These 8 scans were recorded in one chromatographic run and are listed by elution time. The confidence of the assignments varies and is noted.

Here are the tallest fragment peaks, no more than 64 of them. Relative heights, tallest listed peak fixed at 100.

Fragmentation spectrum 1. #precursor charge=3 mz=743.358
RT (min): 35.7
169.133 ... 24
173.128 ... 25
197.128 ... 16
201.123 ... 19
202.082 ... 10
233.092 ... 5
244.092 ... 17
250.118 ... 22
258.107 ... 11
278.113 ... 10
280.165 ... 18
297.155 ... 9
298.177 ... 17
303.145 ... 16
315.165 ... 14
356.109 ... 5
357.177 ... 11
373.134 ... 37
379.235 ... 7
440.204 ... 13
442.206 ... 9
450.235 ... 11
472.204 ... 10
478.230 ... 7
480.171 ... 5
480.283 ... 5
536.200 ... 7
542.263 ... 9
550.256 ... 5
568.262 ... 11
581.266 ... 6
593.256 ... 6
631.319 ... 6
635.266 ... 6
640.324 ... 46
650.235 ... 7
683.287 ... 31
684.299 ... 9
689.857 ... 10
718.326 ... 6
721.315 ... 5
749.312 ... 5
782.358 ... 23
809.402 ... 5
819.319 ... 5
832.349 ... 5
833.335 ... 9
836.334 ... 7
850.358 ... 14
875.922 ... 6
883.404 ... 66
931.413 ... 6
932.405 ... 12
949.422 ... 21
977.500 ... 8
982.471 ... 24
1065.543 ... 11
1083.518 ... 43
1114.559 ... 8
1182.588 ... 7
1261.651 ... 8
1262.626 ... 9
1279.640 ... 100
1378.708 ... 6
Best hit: LSNYDQEVPVTVTVDQHHF, 0.99
Annotated peaks:
169.133 ... 24 int. VP-CO
173.128 ... 25 a2
197.128 ... 16 int. VP
201.123 ... 19 b2
202.082 ... 10 int. SN
233.092 ... 5 ?
244.092 ... 17 int. DQ
250.118 ... 22 int. NY-CO
258.107 ... 11 int. QE
278.113 ... 10 int. NY
280.165 ... 18 int. PVT-H2O
297.155 ... 9 b3-H2O
298.177 ... 17 int. PVT
303.145 ... 16 y2
315.165 ... 14 b3
356.109 ... 5 ?
357.177 ... 11 int. QEV
373.134 ... 37 int. DQE
379.235 ... 7 ?
440.204 ... 13 y3
442.206 ... 9 y7++
450.235 ... 11 a4
472.204 ... 10 int. DQEV
478.230 ... 7 b4
480.171 ... 5 int. SNYD
480.283 ... 5 ?
536.200 ... 7 int. YDQE
542.263 ... 9 y9++
550.256 ... 5 ?
568.262 ... 11 y4
581.266 ... 6 ?
593.256 ... 6 b5
631.319 ... 6 y11-H2O++
635.266 ... 6 ?
640.324 ... 46 y11++
650.235 ... 7 ?
683.287 ... 31 y5
684.299 ... 9 ?
689.857 ... 10 y12++
718.326 ... 6 ?
721.315 ... 5 b6
749.312 ... 5 ?
782.358 ... 23 y6
809.402 ... 5 y14-H2O++
819.319 ... 5 ?
832.349 ... 5 b7-H2O
833.335 ... 9 b7-NH3
836.334 ... 7 ?
850.358 ... 14 b7
875.922 ... 6 y15++
883.404 ... 66 y7
931.413 ... 6 b8-H2O
932.405 ... 12 b8-NH3
949.422 ... 21 b8
977.500 ... 8 ?
982.471 ... 24 y8
1065.543 ... 11 ?
1083.518 ... 43 y9
1114.559 ... 8 ?
1182.588 ... 7 y10
1261.651 ... 8 ?
1262.626 ... 9 ?
1279.640 ... 100 y11
1378.708 ... 6 y12

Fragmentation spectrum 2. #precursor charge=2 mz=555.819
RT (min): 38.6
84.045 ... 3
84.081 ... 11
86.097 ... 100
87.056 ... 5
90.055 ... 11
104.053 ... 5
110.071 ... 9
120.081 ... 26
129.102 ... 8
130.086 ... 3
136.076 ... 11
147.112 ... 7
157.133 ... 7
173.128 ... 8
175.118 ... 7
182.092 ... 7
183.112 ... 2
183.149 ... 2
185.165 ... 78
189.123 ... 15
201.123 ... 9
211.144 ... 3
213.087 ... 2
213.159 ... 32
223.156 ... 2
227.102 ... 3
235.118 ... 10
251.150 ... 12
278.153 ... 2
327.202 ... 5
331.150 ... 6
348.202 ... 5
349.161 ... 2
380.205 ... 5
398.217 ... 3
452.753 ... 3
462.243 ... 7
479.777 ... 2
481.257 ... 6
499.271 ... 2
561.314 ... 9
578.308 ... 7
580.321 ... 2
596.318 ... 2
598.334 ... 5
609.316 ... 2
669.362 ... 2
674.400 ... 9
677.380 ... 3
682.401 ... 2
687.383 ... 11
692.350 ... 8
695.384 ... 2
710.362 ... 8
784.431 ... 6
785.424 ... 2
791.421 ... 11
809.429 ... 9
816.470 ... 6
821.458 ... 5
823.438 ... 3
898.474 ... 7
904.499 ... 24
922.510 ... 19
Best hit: LVNPHLFTVA, 0.99
Annotated peaks:
84.045 ... 3 ?
84.081 ... 11 ?
86.097 ... 100 imm(L/I)
87.056 ... 5 imm(N)
90.055 ... 11 y1
104.053 ... 5 ?
110.071 ... 9 imm(H)
120.081 ... 26 imm(F)
129.102 ... 8 ?
130.086 ... 3 ?
136.076 ... 11 ?
147.112 ... 7 ?
157.133 ... 7 ?
173.128 ... 8 int. TV-CO
175.118 ... 7 ?
182.092 ... 7 ?
183.112 ... 2 int. TV-H2O
183.149 ... 2 ?
185.165 ... 78 a2
189.123 ... 15 y2
201.123 ... 9 int. TV
211.144 ... 3 ?
213.087 ... 2 ?
213.159 ... 32 b2
223.156 ... 2 int. HL-CO
227.102 ... 3 ?
235.118 ... 10 int. PH
251.150 ... 12 int. HL
278.153 ... 2 ?
327.202 ... 5 b3
331.150 ... 6 ?
348.202 ... 5 int. PHL
349.161 ... 2 int. NPH
380.205 ... 5 ?
398.217 ... 3 int. HLF
452.753 ... 3 b8-H2O++
462.243 ... 7 int. NPHL
479.777 ... 2 ?
481.257 ... 6 ?
499.271 ... 2 y9++
561.314 ... 9 b5
578.308 ... 7 ?
580.321 ... 2 ?
596.318 ... 2 int. PHLFT
598.334 ... 5 ?
609.316 ... 2 ?
669.362 ... 2 y6-H2O
674.400 ... 9 b6
677.380 ... 3 ?
682.401 ... 2 ?
687.383 ... 11 y6
692.350 ... 8 ?
695.384 ... 2 int. PHLFTV
710.362 ... 8 ?
784.431 ... 6 y7
785.424 ... 2 ?
791.421 ... 11 ?
809.429 ... 9 ?
816.470 ... 6 ?
821.458 ... 5 b7
823.438 ... 3 ?
898.474 ... 7 y8
904.499 ... 24 b8-H2O
922.510 ... 19 b8

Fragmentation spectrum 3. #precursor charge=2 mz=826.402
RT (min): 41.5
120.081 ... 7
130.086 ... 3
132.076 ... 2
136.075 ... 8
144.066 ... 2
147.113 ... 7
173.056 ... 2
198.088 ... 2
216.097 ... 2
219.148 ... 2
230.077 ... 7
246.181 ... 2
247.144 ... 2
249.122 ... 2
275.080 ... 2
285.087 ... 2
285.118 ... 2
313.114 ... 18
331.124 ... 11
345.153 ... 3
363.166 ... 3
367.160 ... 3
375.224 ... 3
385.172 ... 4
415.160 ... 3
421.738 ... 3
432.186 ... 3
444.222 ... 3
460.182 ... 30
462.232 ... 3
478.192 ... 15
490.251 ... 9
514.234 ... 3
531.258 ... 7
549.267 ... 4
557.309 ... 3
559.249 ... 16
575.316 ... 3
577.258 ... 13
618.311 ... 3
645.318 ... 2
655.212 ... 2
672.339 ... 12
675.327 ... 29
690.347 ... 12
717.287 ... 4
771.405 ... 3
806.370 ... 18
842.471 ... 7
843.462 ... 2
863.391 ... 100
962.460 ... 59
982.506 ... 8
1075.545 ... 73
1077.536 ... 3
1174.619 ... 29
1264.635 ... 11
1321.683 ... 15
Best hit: N[+0.9840]GGTFVLVGMGQDEVK, 0.99
Annotated peaks:
120.081 ... 7 imm(F)
130.086 ... 3 y1-NH3
132.076 ... 2 ?
136.075 ... 8 ?
144.066 ... 2 ?
147.113 ... 7 y1
173.056 ... 2 b2
198.088 ... 2 int. GGT-H2O
216.097 ... 2 int. GGT
219.148 ... 2 int. FV-CO
230.077 ... 7 b3
246.181 ... 2 y2
247.144 ... 2 int. FV
249.122 ... 2 int. TF
275.080 ... 2 ?
285.087 ... 2 ?
285.118 ... 2 ?
313.114 ... 18 b4-H2O
331.124 ... 11 b4
345.153 ... 3 ?
363.166 ... 3 int. GGTF
367.160 ... 3 ?
375.224 ... 3 y3
385.172 ... 4 ?
415.160 ... 3 ?
421.738 ... 3 ?
432.186 ... 3 ?
444.222 ... 3 ?
460.182 ... 30 b5-H2O
462.232 ... 3 ?
478.192 ... 15 b5
490.251 ... 9 y4
514.234 ... 3 ?
531.258 ... 7 ?
549.267 ... 4 a6
557.309 ... 3 ?
559.249 ... 16 b6-H2O
575.316 ... 3 ?
577.258 ... 13 b6
618.311 ... 3 y5
645.318 ... 2 ?
655.212 ... 2 ?
672.339 ... 12 b7-H2O
675.327 ... 29 y6
690.347 ... 12 b7
717.287 ... 4 ?
771.405 ... 3 b8-H2O
806.370 ... 18 y7
842.471 ... 7 ?
843.462 ... 2 ?
863.391 ... 100 y8
962.460 ... 59 y9
982.506 ... 8 ?
1075.545 ... 73 y10
1077.536 ... 3 ?
1174.619 ... 29 y11
1264.635 ... 11 ?
1321.683 ... 15 y12

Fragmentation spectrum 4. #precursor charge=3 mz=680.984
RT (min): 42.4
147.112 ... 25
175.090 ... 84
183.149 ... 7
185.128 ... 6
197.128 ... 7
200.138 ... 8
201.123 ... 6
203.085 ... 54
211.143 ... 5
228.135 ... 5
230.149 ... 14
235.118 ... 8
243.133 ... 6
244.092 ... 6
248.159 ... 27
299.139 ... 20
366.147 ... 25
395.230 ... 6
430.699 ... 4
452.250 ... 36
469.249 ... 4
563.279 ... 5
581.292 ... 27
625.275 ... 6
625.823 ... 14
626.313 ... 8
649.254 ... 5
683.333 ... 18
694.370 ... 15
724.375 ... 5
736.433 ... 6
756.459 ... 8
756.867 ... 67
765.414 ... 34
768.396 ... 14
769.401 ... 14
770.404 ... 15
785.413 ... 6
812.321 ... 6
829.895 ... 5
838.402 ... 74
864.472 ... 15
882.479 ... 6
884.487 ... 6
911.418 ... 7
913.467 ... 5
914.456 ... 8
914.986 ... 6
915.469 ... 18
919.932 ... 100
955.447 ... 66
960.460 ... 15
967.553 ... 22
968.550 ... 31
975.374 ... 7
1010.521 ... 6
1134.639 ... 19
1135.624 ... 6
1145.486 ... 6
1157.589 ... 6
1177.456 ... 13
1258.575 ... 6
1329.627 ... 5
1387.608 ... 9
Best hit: MAYYFDRDDVALEGFTK, 0.99
Annotated peaks:
147.112 ... 25 y1
175.090 ... 84 a2
183.149 ... 7 ?
185.128 ... 6 int. AL
197.128 ... 7 ?
200.138 ... 8 ?
201.123 ... 6 ?
203.085 ... 54 b2
211.143 ... 5 ?
228.135 ... 5 ?
230.149 ... 14 y2-H2O
235.118 ... 8 ?
243.133 ... 6 int. LE
244.092 ... 6 ?
248.159 ... 27 y2
299.139 ... 20 ?
366.147 ... 25 b3
395.230 ... 6 y3
430.699 ... 4 ?
452.250 ... 36 y4
469.249 ... 4 ?
563.279 ... 5 y5-H2O
581.292 ... 27 y5
625.275 ... 6 ?
625.823 ... 14 y11++
626.313 ... 8 ?
649.254 ... 5 ?
683.333 ... 18 y12++
694.370 ... 15 y6
724.375 ... 5 ?
736.433 ... 6 ?
756.459 ... 8 ?
756.867 ... 67 y13++
765.414 ... 34 y7
768.396 ... 14 ?
769.401 ... 14 ?
770.404 ... 15 ?
785.413 ... 6 ?
812.321 ... 6 ?
829.895 ... 5 y14-NH3++
838.402 ... 74 y14++
864.472 ... 15 y8
882.479 ... 6 ?
884.487 ... 6 ?
911.418 ... 7 y15-NH3++
913.467 ... 5 ?
914.456 ... 8 ?
914.986 ... 6 ?
915.469 ... 18 ?
919.932 ... 100 y15++
955.447 ... 66 y16++
960.460 ... 15 ?
967.553 ... 22 ?
968.550 ... 31 ?
975.374 ... 7 ?
1010.521 ... 6 ?
1134.639 ... 19 ?
1135.624 ... 6 ?
1145.486 ... 6 ?
1157.589 ... 6 ?
1177.456 ... 13 b9
1258.575 ... 6 ?
1329.627 ... 5 ?
1387.608 ... 9 ?

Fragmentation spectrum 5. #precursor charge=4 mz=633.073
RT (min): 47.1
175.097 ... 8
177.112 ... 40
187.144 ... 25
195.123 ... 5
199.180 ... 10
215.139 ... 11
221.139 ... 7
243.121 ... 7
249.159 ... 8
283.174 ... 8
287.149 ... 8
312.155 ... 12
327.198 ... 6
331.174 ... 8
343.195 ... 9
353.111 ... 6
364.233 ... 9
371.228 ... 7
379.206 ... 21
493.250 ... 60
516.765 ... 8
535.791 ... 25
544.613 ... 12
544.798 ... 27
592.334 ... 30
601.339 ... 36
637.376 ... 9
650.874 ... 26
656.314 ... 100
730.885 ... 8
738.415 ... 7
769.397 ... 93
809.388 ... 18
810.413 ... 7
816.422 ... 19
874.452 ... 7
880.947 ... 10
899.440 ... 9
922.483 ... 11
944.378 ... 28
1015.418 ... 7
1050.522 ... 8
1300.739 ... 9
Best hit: ILHEFPHLTLVC[+57.0215]NGELYNFGR, 0.99
Annotated peaks:
175.097 ... 8 ?
177.112 ... 40 ?
187.144 ... 25 int. LT-CO
195.123 ... 5 ?
199.180 ... 10 a2
215.139 ... 11 int. LT
221.139 ... 7 ?
243.121 ... 7 ?
249.159 ... 8 ?
283.174 ... 8 ?
287.149 ... 8 ?
312.155 ... 12 ?
327.198 ... 6 ?
331.174 ... 8 ?
343.195 ... 9 ?
353.111 ... 6 ?
364.233 ... 9 b3
371.228 ... 7 ?
379.206 ... 21 y3
493.250 ... 60 y4
516.765 ... 8 ?
535.791 ... 25 b9-H2O++
544.613 ... 12 b14+++
544.798 ... 27 b9++
592.334 ... 30 b10-H2O++
601.339 ... 36 b10++
637.376 ... 9 ?
650.874 ... 26 b11++
656.314 ... 100 y5
730.885 ... 8 b12++
738.415 ... 7 ?
769.397 ... 93 y6
809.388 ... 18 ?
810.413 ... 7 ?
816.422 ... 19 b14++
874.452 ... 7 b7
880.947 ... 10 b15++
899.440 ... 9 ?
922.483 ... 11 ?
944.378 ... 28 ?
1015.418 ... 7 ?
1050.522 ... 8 ?
1300.739 ... 9 b11

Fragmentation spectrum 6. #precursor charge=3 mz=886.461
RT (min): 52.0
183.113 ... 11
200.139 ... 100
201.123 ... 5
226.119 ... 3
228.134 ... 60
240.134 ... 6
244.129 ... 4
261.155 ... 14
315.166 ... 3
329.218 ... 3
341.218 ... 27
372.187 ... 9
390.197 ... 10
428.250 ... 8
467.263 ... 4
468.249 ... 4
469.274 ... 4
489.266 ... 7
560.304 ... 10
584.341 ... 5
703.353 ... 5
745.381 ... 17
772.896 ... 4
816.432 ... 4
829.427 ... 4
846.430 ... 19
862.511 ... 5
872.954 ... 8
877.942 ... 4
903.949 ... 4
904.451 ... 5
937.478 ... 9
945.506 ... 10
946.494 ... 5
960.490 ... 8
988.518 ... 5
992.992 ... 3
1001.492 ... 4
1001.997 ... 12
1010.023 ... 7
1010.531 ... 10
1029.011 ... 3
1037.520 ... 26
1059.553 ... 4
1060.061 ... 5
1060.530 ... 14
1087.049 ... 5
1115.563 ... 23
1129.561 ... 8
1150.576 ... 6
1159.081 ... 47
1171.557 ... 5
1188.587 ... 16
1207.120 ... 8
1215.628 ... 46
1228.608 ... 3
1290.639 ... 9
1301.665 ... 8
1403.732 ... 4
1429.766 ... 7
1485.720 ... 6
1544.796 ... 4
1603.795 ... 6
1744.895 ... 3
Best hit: no confident match

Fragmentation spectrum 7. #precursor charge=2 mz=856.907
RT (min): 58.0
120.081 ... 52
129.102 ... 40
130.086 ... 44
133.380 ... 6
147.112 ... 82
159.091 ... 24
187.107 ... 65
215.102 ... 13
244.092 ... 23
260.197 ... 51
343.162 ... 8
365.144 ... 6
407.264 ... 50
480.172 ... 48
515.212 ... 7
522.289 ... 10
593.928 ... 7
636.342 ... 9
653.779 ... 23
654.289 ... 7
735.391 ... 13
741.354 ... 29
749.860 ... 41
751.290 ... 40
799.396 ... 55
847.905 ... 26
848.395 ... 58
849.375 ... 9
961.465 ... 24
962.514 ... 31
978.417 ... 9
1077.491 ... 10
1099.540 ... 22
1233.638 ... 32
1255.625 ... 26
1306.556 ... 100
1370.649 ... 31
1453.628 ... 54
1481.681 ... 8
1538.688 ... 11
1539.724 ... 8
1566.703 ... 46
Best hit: DVQDGVDNLVNDFLK with a sodium ion in place of a proton (+21.982 Da) (unlocalised), 0.90
Annotated peaks:
120.081 ... 52 imm(F)
129.102 ... 40 y1-H2O
130.086 ... 44 y1-NH3
133.380 ... 6 ?
147.112 ... 82 y1
159.091 ... 24 ?
187.107 ... 65 a2
215.102 ... 13 b2
244.092 ... 23 int. QD
260.197 ... 51 y2
343.162 ... 8 b3
365.144 ... 6 int. D[+21.9819]NL
407.264 ... 50 y3
480.172 ... 48 ?
515.212 ... 7 b5
522.289 ... 10 y4
593.928 ... 7 ?
636.342 ... 9 y5
653.779 ... 23 ?
654.289 ... 7 ?
735.391 ... 13 y6
741.354 ... 29 y13-NH3++
749.860 ... 41 y13++
751.290 ... 40 b7
799.396 ... 55 y14++
847.905 ... 26 parent-H2O++
848.395 ... 58 parent-NH3++
849.375 ... 9 ?
961.465 ... 24 ?
962.514 ... 31 y8
978.417 ... 9 b9
1077.491 ... 10 b10
1099.540 ... 22 y9
1233.638 ... 32 ?
1255.625 ... 26 y11
1306.556 ... 100 b12
1370.649 ... 31 y12
1453.628 ... 54 b13
1481.681 ... 8 y13-NH3
1538.688 ... 11 ?
1539.724 ... 8 ?
1566.703 ... 46 b14

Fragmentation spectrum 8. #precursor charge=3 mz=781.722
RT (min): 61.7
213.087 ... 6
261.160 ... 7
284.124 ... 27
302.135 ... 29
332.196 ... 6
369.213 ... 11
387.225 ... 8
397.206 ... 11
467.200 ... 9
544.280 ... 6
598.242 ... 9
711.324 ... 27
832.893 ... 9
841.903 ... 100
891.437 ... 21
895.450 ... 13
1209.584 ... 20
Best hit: ETALFVPSGTMSNLLALMSHSH, 0.90
Annotated peaks:
213.087 ... 6 b2-H2O
261.160 ... 7 int. LF
284.124 ... 27 b3-H2O
302.135 ... 29 b3
332.196 ... 6 int. ALF
369.213 ... 11 ?
387.225 ... 8 ?
397.206 ... 11 b4-H2O
467.200 ... 9 y4
544.280 ... 6 b5-H2O
598.242 ... 9 y5
711.324 ... 27 y6
832.893 ... 9 y16-H2O++
841.903 ... 100 y16++
891.437 ... 21 y17++
895.450 ... 13 y8
1209.584 ... 20 ?

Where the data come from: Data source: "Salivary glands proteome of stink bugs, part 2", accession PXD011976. The biological source of the sample is Nezara viridula. Sample details: material: salivary glands; sex and stage: mature female; extract: soluble protein extract, trypsin digest. Proteins were cut into peptides with trypsin. Source instrument: Q Exactive Plus.